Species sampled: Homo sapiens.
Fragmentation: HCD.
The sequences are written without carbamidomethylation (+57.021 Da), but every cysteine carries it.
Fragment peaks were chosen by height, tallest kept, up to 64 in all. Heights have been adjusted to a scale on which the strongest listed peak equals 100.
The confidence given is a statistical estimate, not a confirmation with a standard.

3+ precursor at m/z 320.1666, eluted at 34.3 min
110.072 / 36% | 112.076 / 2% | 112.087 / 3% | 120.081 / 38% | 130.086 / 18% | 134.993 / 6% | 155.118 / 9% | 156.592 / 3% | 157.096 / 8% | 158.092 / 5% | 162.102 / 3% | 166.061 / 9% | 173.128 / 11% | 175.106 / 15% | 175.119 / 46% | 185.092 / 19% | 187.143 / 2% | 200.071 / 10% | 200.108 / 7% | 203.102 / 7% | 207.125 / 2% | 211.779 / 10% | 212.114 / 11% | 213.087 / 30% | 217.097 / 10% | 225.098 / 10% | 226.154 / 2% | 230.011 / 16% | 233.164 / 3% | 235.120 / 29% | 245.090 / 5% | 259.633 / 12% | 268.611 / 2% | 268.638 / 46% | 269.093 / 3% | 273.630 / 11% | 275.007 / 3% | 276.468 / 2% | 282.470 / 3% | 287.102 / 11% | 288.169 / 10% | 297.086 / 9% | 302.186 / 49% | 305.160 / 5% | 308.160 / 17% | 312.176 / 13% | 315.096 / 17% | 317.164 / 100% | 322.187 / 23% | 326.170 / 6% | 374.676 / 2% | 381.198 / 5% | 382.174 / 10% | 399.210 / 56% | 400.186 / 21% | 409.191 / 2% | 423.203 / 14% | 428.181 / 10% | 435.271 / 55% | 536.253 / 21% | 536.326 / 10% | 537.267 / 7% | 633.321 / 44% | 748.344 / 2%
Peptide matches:
1) IPDPHSHR - firm
Modified residues: none | Molecular formula: C41H63N15O12 | Error: -0.1 ppm | Intensity explained: 53% | Bonds covered: 7 of 7 | Protein match: Centrosomal protein kizuna (KIZ, Q2M2Z5) | Organism: Homo sapiens
Identified fragments:
mz,ion
317.164,y5^2+
399.210,y3
175.119,y1
268.638,y4^2+
633.321,y5
110.072,Imm-H
213.087,int. PD
235.120,int. PH
185.092,int. PD-CO
308.160,b3-H2O
423.203,y7^2+
312.176,y2
259.633,y4-H2O^2+
225.098,int. HS
211.779,y5^3+
200.108,y3^2+
326.170,b3
381.198,y3-H2O
158.092,y1-NH3
282.470,y7^3+
112.087,Imm-R-NH3
156.592,y2^2+
748.344,y6
374.676,y6^2+
207.125,int. PH-CO